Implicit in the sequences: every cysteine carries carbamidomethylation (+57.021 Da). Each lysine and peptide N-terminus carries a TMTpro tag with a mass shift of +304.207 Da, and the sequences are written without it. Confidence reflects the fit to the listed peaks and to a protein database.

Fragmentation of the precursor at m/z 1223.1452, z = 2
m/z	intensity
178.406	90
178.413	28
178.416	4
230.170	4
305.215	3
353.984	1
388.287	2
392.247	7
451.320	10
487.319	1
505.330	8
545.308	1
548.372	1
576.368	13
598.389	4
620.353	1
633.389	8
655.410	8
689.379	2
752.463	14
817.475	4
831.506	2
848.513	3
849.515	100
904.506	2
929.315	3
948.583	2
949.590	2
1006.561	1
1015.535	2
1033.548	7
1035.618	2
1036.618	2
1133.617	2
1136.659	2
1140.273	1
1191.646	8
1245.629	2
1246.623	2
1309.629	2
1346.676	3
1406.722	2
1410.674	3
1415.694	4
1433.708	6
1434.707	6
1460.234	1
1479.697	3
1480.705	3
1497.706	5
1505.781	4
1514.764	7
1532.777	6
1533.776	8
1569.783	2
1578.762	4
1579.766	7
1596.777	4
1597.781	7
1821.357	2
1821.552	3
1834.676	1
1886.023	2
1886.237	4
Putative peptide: SLAGPSSEM[Oxidation]ETSVPPGFK
Assignment confidence: very strong
Mods: oxidation on M9; Elemental formula: C95[13C]14H175N21[15N]4O35S; Monoisotopic mass: 2444.2754 Da; Bond coverage: 15 of 17; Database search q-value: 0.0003; Observed mass: 2444.276 Da; Stretches of unproven order: P5-S6, M9-E10
Labelled peaks:
tag ion	305.215
b1	392.247
y1	451.320
b2-18	487.319
b2	505.330
a3	548.372
b3	576.368
y2	598.389
b4	633.389
y3	655.410
y4	752.463
b6	817.475
y5	849.515
b7	904.506
y6	948.583
y6 isotope	949.590
b8-18	1015.535
b8	1033.548
y7	1035.618
y7 isotope	1036.618
y8	1136.659
b10-64	1245.629
b10-64 isotope	1246.623
b10	1309.629
b11-64	1346.676
b11	1410.674
b12-64	1433.708
b12-64 isotope	1434.707
b12-18	1479.697
b12-18 isotope	1480.705
b12	1497.706
b13-64	1532.777
b13-64 isotope	1533.776
b13-18	1578.762
b13	1596.777
b13 isotope	1597.781

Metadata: Sampled organism(s): Homo sapiens. Sample details: strain: HCT116; material: cell lysate; extract: soluble fraction after 48-58 °C heat gradient; multiplexed treatments: water control, O-acetyl-ADP-ribose, ADP-ribose, nicotinamide, NAD, AMP (1 mM each). Peptides were generated by digestion with trypsin. The peptide ions were fragmented by HCD; the mass spectrometer was Orbitrap Fusion Lumos.